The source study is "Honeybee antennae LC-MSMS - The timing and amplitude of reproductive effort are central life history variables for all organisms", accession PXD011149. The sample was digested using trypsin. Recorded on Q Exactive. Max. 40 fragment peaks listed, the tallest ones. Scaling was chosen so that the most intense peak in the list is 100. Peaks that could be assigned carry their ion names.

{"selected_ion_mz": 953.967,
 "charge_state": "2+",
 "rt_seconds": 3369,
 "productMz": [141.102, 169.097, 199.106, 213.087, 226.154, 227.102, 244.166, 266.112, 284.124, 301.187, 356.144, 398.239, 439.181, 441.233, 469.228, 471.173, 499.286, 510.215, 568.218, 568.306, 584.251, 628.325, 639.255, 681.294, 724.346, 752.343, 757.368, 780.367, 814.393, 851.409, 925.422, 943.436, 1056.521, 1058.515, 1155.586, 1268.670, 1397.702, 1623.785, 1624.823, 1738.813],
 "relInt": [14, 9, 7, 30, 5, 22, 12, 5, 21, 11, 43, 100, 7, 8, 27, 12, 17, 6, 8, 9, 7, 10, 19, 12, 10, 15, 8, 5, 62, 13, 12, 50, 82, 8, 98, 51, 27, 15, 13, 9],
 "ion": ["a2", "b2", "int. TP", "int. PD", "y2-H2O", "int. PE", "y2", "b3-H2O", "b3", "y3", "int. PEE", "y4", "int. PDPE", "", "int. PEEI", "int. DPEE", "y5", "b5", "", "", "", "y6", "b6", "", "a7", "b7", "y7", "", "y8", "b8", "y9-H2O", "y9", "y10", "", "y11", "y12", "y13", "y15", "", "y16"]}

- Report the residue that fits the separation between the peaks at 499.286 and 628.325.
  It works out to 129.039, which fits glutamate (E) (residue mass 129.043).

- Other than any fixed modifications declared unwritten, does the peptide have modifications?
  No modification to report.

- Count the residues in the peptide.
  Number of residues: 18.

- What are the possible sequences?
  APDPEEIVLEGEETPGPK
Confidence in the match: near certain

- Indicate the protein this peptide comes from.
  Rab proteins geranylgeranyltransferase component A (Rep, A0A7M6UEI9), residues 560 to 577.